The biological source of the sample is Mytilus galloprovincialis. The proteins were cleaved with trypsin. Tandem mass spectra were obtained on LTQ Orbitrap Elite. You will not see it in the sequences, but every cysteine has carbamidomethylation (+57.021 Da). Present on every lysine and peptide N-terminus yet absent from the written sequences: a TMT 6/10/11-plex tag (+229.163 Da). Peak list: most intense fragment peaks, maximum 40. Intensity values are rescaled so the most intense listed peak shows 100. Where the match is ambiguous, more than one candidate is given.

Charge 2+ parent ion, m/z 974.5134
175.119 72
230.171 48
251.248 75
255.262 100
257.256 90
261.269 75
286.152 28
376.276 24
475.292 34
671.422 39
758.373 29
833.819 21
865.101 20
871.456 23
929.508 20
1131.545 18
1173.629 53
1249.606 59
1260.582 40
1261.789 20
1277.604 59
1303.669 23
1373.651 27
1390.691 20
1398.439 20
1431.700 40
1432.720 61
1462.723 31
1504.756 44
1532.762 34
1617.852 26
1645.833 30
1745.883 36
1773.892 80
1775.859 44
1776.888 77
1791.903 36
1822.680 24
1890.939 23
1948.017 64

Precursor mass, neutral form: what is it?
1947.012 Da, the result of (m/z minus 1.00728) times 2.

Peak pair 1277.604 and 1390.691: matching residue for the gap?
gap=113.087; residue=leucine or isoleucine (L/I); residue mass=113.084

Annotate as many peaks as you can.
175.119 = y(1)+ +R; 671.422 = y(6)+; 929.508 = y(8)+ +EE; 1173.629 = y(10)+ +LM; 1431.700 = y(12)+ +EE; 1277.604 = b(8)+; 1390.691 = b(9)+ +L; 1532.762 = b(11)+ +AA; 1645.833 = b(12)+ +L; 1773.892 = b(13)+ +Q; 286.152 = y(2)-NH3+; 758.373 = b(4)-NH3+; 871.456 = b(5)-NH3+; 1131.545 = b(7)-NH3+; 1260.582 = b(8)-NH3+; 1373.651 = b(9)-NH3+; 1249.606 = a(8)+; 1617.852 = a(12)+; 1948.017 = parent+; 230.171 = whole tag

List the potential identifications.
MREELMEELAALQR
Confidence: high, 99%

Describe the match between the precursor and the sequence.
The error is +0.1 ppm relative to the theoretical m/z of 974.5133.

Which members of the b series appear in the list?
b8, b9, b11, b12 and b13.